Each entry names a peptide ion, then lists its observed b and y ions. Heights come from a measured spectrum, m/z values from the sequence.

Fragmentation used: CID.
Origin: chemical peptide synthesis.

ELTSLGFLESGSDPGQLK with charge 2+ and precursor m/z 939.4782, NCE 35
mz 445.277 intensity 3 y4
mz 509.246 intensity 2 y10++
mz 542.330 intensity 100 y5
mz 544.298 intensity 6 b5
mz 601.319 intensity 3 b6
mz 657.357 intensity 16 y6
mz 724.375 intensity 2 y14++
mz 744.389 intensity 14 y7
mz 748.388 intensity 9 b7
mz 767.891 intensity 7 y15++
mz 801.410 intensity 41 y8
mz 818.415 intensity 9 y16++
mz 861.472 intensity 14 b8
mz 874.957 intensity 3 y17++
mz 888.442 intensity 62 y9
mz 990.514 intensity 15 b9
mz 1017.485 intensity 53 y10
mz 1077.546 intensity 19 b10
mz 1130.569 intensity 40 y11
mz 1134.568 intensity 5 b11
mz 1221.600 intensity 8 b12
mz 1277.637 intensity 20 y12
mz 1334.659 intensity 67 y13
mz 1336.627 intensity 70 b13
mz 1433.679 intensity 1 b14
mz 1447.743 intensity 6 y14
mz 1490.701 intensity 2 b15
mz 1534.775 intensity 5 y15
mz 1618.760 intensity 9 b16
mz 1731.844 intensity 9 b17

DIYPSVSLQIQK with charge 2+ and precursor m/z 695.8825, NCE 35
mz 229.118 intensity 5 b2
mz 275.171 intensity 1 y2
mz 388.255 intensity 3 y3
mz 392.182 intensity 17 b3
mz 489.234 intensity 1 b4
mz 500.295 intensity 52 y9++
mz 516.314 intensity 5 y4
mz 581.827 intensity 82 y10++
mz 629.398 intensity 4 y5
mz 675.335 intensity 7 b6
mz 716.430 intensity 21 y6
mz 762.367 intensity 2 b7
mz 815.499 intensity 3 y7
mz 875.451 intensity 3 b8
mz 902.531 intensity 4 y8
mz 999.583 intensity 100 y9
mz 1003.509 intensity 4 b9
mz 1116.594 intensity 4 b10
mz 1162.647 intensity 6 y10
mz 1244.652 intensity 4 b11

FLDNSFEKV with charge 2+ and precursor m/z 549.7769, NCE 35
mz 246.181 intensity 24 y2
mz 261.160 intensity 80 b2
mz 362.187 intensity 8 y6++
mz 375.224 intensity 4 y3
mz 376.187 intensity 16 b3
mz 476.243 intensity 28 y8++
mz 490.230 intensity 56 b4
mz 491.237 intensity 60 b8++
mz 522.292 intensity 60 y4
mz 577.262 intensity 8 b5
mz 609.324 intensity 4 y5
mz 723.367 intensity 12 y6
mz 724.330 intensity 8 b6
mz 838.394 intensity 100 y7
mz 853.373 intensity 20 b7
mz 951.478 intensity 4 y8
mz 981.468 intensity 20 b8

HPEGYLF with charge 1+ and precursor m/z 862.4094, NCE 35
mz 279.170 intensity 2 y2
mz 364.162 intensity 4 b3
mz 421.183 intensity 2 b4
mz 499.255 intensity 5 y4
mz 584.246 intensity 19 b5
mz 628.298 intensity 37 y5
mz 697.330 intensity 63 b6
mz 725.350 intensity 100 y6

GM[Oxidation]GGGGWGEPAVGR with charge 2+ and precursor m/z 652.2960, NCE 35
mz 205.064 intensity 1 b2
mz 232.140 intensity 20 y2
mz 262.086 intensity 1 b3
mz 319.107 intensity 1 b4
mz 331.209 intensity 6 y3
mz 376.129 intensity 2 b5
mz 402.246 intensity 2 y4
mz 433.150 intensity 3 b6
mz 436.225 intensity 2 y8++
mz 493.246 intensity 1 y10++
mz 499.299 intensity 100 y5
mz 521.757 intensity 1 y11++
mz 550.268 intensity 14 y12++
mz 619.229 intensity 17 b7
mz 623.785 intensity 5 y13++
mz 628.341 intensity 11 y6
mz 676.251 intensity 3 b8
mz 685.363 intensity 64 y7
mz 805.293 intensity 30 b9
mz 871.442 intensity 12 y8
mz 902.346 intensity 1 b10
mz 928.464 intensity 9 y9
mz 973.383 intensity 6 b11
mz 985.485 intensity 7 y10
mz 1042.506 intensity 6 y11
mz 1072.452 intensity 30 b12
mz 1099.528 intensity 16 y12
mz 1129.473 intensity 3 b13

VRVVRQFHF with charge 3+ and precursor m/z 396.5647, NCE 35
mz 166.086 intensity 11 y1
mz 303.145 intensity 1 y2
mz 305.711 intensity 2 b5++
mz 355.245 intensity 1 b3
mz 369.740 intensity 3 b6++
mz 443.275 intensity 15 b7++
mz 454.314 intensity 1 b4
mz 466.759 intensity 1 y7++
mz 511.804 intensity 100 b8++

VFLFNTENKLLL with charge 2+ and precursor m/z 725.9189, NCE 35
mz 245.186 intensity 8 y2
mz 247.144 intensity 2 b2
mz 358.270 intensity 1 y3
mz 360.228 intensity 3 b3
mz 472.774 intensity 2 y8++
mz 507.297 intensity 2 b4
mz 547.287 intensity 11 b9++
mz 600.408 intensity 1 y5
mz 602.850 intensity 4 y10++
mz 603.830 intensity 82 b10++
mz 621.340 intensity 2 b5
mz 660.372 intensity 100 b11++
mz 830.498 intensity 2 y7
mz 851.430 intensity 1 b7
mz 944.541 intensity 3 y8
mz 965.473 intensity 2 b8
mz 1091.609 intensity 2 y9
mz 1093.568 intensity 8 b9
mz 1204.694 intensity 2 y10
mz 1206.652 intensity 49 b10
mz 1319.736 intensity 3 b11

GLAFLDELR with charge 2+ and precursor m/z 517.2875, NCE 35
mz 171.113 intensity 16 b2
mz 175.119 intensity 6 y1
mz 242.150 intensity 33 b3
mz 288.203 intensity 8 y2
mz 389.218 intensity 33 b4
mz 396.716 intensity 8 y6++
mz 417.246 intensity 12 y3
mz 432.235 intensity 50 y7++
mz 488.777 intensity 15 y8++
mz 502.302 intensity 60 b5
mz 532.273 intensity 87 y4
mz 617.329 intensity 6 b6
mz 645.357 intensity 100 y5
mz 746.372 intensity 5 b7
mz 792.425 intensity 79 y6
mz 859.456 intensity 15 b8
mz 863.462 intensity 61 y7

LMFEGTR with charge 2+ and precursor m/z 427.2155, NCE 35
mz 245.132 intensity 28 b2
mz 305.153 intensity 5 y5++
mz 333.188 intensity 8 y3
mz 370.673 intensity 2 y6++
mz 392.200 intensity 4 b3
mz 462.231 intensity 9 y4
mz 521.243 intensity 4 b4
mz 609.299 intensity 100 y5
mz 740.340 intensity 4 y6